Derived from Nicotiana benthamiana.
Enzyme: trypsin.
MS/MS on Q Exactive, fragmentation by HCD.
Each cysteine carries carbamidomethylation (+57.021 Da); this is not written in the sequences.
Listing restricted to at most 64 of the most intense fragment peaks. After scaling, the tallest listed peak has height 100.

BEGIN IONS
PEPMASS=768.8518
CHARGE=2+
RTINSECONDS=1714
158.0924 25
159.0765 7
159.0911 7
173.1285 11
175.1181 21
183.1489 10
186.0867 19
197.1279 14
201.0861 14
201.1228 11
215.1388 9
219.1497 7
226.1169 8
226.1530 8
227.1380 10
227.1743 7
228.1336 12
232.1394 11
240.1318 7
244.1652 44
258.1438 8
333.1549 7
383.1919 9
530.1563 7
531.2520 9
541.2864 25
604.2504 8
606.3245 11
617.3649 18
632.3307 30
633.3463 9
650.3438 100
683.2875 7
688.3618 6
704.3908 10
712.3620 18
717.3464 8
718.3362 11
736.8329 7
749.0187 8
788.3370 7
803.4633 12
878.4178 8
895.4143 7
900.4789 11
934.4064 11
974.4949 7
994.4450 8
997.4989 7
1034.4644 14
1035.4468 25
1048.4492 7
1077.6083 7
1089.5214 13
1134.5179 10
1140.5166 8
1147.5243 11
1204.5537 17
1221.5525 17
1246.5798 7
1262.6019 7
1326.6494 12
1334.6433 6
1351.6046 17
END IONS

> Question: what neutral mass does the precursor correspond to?
From (m/z − 1.00728) × 2 we get 1535.689 Da.

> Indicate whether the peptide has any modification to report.
No modification to report.

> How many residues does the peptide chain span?
The peptide is 13 residues long.

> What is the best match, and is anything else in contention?
NAFDDDQNPYLPK
Reliability: 99%
Could also be: n/a

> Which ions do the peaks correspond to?
- 158.09: a2
- 186.09: b2
- 226.15: y2-H2O
- 227.14: y2-NH3
- 244.17: y2
- 333.15: b3
- 617.36: y5
- 974.49: y8
- 1089.52: y9
- 1204.55: y10
- 1351.60: y11

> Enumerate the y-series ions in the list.
y2, y5, y8, y9, y10 and y11.

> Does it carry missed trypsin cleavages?
None present.